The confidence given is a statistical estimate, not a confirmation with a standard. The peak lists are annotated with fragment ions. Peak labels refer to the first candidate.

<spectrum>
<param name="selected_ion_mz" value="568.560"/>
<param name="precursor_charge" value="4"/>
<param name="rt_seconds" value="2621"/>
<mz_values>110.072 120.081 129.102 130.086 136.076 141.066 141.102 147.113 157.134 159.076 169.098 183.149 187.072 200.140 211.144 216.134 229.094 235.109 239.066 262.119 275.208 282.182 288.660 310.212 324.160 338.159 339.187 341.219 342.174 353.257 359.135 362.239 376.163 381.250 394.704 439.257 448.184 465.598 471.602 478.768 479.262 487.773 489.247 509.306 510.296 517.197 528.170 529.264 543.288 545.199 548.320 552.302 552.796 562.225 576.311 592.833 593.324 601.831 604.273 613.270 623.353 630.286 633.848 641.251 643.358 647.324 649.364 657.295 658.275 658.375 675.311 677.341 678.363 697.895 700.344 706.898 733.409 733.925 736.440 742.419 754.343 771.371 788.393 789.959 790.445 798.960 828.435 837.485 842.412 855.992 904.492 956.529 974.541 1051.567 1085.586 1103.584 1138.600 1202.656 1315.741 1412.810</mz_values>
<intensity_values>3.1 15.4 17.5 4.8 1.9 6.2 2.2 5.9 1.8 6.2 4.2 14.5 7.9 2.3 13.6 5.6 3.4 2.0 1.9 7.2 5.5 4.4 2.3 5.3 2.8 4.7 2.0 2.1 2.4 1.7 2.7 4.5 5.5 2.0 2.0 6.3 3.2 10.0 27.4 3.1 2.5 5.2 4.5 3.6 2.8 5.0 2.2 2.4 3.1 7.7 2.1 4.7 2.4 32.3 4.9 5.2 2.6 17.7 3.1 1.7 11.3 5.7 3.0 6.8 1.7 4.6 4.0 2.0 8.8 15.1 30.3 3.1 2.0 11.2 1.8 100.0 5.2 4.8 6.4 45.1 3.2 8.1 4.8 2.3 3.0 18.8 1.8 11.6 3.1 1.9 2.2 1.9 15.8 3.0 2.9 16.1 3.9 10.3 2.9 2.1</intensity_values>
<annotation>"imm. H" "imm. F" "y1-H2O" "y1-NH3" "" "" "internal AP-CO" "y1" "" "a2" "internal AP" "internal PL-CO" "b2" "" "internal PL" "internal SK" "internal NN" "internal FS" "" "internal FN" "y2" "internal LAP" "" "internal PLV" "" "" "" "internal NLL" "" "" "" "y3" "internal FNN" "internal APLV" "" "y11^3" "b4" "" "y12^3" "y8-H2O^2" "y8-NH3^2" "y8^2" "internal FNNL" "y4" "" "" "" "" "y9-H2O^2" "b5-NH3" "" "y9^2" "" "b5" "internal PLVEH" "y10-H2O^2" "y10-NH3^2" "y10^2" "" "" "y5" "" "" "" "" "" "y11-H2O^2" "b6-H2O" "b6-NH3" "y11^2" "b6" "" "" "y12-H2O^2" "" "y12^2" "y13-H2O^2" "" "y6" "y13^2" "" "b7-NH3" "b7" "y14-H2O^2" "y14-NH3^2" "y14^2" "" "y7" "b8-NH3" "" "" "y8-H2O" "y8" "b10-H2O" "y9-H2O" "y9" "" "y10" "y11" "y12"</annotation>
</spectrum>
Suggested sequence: ADFNNLLAPLVEHTINFSKK
Match confidence: firm, 99%
Matched intensity: 85%
Bonds covered: 17 of 19
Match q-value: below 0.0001
Neutral mass: 2270.211 Da

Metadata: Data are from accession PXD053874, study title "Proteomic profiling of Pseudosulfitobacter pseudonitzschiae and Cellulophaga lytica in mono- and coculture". The study's record names Cellulophaga lytica and Pseudosulfitobacter pseudonitzschiae. Conditions of this sample: material: cells from agar colonies; medium: RMAR agar (1.2% agar). Digestion was done with trypsin. Acquisition: HCD on Orbitrap Exploris 480.